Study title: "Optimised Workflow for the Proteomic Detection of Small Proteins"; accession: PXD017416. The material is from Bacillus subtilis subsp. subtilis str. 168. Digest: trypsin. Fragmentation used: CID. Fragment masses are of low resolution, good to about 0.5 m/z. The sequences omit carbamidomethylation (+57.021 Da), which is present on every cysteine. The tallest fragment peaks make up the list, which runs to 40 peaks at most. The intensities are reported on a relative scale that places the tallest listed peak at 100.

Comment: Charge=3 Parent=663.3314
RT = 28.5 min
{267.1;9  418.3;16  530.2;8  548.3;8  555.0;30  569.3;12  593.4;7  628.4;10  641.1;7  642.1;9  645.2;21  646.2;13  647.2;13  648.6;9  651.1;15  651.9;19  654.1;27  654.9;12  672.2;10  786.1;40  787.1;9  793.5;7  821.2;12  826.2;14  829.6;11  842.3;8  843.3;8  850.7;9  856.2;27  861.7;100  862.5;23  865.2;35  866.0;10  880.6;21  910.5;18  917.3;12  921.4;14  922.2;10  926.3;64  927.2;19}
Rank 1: HEANQIRSGDFSIDSAIK
Conf.: 0.99
Close rivals: none
Monoisotopic mass: 1986.9759 Da
Precursor error: -1.8 ppm
Explained intensity: 57%
Backbone bonds with an ion: 10 of 17
Precursor neutral mass: 1986.972 Da
Fragment ions: 861.7 is y16++ | 926.3 is y17++ | 786.1 is b14++ | 865.2 is b16++ | 555.0 is b10++ | 856.2 is b16-H2O++ | 880.6 is y8 | 418.3 is y4 | 921.4 is b17++ | 826.2 is y15++ | 829.6 is b15++ | 672.2 is b12++ | 628.4 is b11++ or y6-H2O | 648.6 is y12++ | 267.1 is b2